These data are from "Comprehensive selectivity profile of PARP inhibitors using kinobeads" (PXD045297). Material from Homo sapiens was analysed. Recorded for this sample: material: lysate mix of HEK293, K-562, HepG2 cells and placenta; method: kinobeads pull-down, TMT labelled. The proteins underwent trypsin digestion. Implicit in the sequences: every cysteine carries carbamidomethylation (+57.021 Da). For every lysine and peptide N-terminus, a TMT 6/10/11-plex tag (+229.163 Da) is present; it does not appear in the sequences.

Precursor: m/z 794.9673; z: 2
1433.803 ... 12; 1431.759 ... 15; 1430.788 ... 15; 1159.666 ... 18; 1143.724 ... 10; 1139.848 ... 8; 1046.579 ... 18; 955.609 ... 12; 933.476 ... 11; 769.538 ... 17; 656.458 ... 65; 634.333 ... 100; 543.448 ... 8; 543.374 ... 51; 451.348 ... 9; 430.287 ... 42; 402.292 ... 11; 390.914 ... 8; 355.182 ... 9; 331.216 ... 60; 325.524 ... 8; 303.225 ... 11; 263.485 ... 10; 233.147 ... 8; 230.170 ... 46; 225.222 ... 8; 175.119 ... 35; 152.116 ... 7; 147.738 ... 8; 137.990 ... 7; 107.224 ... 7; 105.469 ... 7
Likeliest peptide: TVLLLADQMISR (99%)
Formula: C67[13C]4H126N17[15N]O20S
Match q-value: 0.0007
Measured neutral mass: 1587.920 Da
Order taken from the database: A6-D7, Q8-S11
Matched peaks: 175.12 [y1] | 230.17 [whole tag] | 303.23 [a1] | 331.22 [b1] | 402.29 [a2] | 430.29 [b2] | 543.37 [b3] | 634.33 [y5] | 656.46 [b4] | 769.54 [b5] | 933.48 [y8] | 955.61 [b7] | 1046.58 [y9] | 1159.67 [y10]